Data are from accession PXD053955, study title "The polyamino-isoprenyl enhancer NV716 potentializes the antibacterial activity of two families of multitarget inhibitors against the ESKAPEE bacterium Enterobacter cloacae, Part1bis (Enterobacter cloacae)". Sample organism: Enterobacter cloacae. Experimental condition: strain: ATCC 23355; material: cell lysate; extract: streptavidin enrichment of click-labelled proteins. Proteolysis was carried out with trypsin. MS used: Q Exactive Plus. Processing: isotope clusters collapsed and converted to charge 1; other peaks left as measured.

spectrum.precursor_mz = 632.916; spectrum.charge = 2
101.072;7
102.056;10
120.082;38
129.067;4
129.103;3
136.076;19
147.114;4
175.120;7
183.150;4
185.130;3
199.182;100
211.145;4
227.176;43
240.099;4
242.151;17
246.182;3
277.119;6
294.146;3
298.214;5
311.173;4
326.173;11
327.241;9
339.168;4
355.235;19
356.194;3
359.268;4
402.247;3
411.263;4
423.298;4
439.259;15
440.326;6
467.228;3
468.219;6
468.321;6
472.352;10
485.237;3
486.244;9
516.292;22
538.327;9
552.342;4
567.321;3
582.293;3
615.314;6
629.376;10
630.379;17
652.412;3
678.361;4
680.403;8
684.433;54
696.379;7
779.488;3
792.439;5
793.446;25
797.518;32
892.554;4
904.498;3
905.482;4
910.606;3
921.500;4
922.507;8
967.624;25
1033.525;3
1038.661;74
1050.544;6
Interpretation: LIAGILPDLLVK
ID confidence: 0.99
Mods: none
Elemental formula: C61H109N13O15
Precursor neutral mass: 1263.817 Da
Residues the ladder does not order: P7-D8
Peak annotations: 101.072 = AG-CO internal, 129.067 = AG internal, 129.103 = y1-H2O, 147.114 = y1, 183.150 = LP-CO internal, 185.130 = IA internal, 199.182 = a2, 211.145 = LP internal, 227.176 = b2, 242.151 = IAG internal, 246.182 = y2, 298.214 = b3, 326.173 = LPD internal, 327.241 = a4, 355.235 = b4, 359.268 = y3, 439.259 = ILPD internal, 440.326 = a5, 468.321 = b5, 472.352 = y4, 538.327 = PDLLV internal, 684.433 = y6, 797.518 = y7, 910.606 = y8, 967.624 = y9, 1038.661 = y10